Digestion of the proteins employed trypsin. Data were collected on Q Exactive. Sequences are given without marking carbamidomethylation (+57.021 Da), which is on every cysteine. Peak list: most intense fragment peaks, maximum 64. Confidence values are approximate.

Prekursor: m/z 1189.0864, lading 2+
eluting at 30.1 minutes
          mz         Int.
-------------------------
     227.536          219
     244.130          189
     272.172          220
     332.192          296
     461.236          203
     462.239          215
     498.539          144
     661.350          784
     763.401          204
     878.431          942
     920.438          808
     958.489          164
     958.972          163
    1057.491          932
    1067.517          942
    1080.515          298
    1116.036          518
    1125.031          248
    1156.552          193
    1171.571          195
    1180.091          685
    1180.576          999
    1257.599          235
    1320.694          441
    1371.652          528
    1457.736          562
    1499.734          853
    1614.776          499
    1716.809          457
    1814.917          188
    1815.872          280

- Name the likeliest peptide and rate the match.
  KDFATSIDKNTVHGSDSLENAK
Reliability: 0.99

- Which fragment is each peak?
  precursor-NH3++ at 1180.576; b8 at 878.431; y20++ at 1067.517; y10 at 1057.491; y14 at 1499.734; y9 at 920.438; y6 at 661.350; precursor-H2O++ at 1180.091; b13 at 1457.736; y13 at 1371.652; b21++ at 1116.036; y15 at 1614.776; b16 at 1716.809; b12 at 1320.694; b20++ at 1080.515; y3 at 332.192; y21++ at 1125.031; y12 at 1257.599; b4 at 462.239; b7 at 763.401; y4 at 461.236; y11 at 1156.552; b2 at 244.130; y17 at 1814.917; y18++ at 958.489; b18++ at 958.972

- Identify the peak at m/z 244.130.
  m/z 244.130: b2, the first 2 residues (KD), charge 1+.

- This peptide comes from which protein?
  Nucleoside diphosphate kinase (ndk, Q1D6I7), residues 105 to 126.